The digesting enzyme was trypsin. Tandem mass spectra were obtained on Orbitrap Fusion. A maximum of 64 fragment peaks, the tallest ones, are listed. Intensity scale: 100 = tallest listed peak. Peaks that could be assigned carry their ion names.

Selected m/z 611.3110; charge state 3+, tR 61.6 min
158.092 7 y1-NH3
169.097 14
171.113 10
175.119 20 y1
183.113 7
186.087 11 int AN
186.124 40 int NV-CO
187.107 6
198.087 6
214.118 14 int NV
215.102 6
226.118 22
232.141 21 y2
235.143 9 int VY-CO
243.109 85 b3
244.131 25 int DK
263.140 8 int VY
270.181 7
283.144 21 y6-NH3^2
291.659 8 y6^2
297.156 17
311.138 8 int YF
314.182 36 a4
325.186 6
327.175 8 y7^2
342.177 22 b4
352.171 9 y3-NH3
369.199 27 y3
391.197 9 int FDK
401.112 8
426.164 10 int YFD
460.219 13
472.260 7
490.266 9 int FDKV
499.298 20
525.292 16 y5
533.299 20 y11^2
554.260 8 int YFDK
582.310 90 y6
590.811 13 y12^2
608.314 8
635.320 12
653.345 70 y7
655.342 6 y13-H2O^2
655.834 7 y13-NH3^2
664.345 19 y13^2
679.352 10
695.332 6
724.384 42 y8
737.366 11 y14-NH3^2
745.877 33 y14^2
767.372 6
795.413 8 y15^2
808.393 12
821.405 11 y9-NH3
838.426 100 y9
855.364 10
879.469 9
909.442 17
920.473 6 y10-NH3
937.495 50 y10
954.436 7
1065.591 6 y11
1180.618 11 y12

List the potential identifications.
{"GANVYFDKVNAAGGVHGR": "99%"}
Likely co-fragmented peptide: VAVVC[+57.0215]GYGDVGK/2 at m/z 612.31, with 171.11: b2, 270.18: b3, 695.33: y7, 855.36: y8, 954.44: y9